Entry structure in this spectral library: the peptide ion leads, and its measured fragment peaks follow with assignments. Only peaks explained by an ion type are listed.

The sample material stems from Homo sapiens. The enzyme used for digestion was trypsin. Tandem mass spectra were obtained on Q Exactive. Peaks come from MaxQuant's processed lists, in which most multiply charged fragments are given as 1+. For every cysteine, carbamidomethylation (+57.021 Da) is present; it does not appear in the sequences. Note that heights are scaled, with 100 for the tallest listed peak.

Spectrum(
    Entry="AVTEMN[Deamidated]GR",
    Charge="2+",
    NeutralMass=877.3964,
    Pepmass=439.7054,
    msms=[
    (201.123, 1.6, "int(VT)"),
    (203.102, 20.6, "int(TE-CO)"),
    (213.086, 2.2, "int(TE-H2O)"),
    (215.113, 5.2, "y(2)-NH3"),
    (231.098, 14.2, "int(TE)"),
    (232.140, 100.0, "y(2)"),
    (254.149, 1.6, "b(3)-H2O"),
    (329.156, 2.5, "y(3)-H2O"),
    (330.139, 8.4, "y(3)-NH3"),
    (347.166, 27.6, "y(3)"),
    (461.181, 2.3, "y(4)-NH3"),
    (478.208, 48.3, "y(4)"),
    (589.237, 2.3, "y(5)-H2O"),
    (607.248, 18.0, "y(5)"),
    (708.297, 76.6, "y(6)")
]
)
Conf.: confident, 99%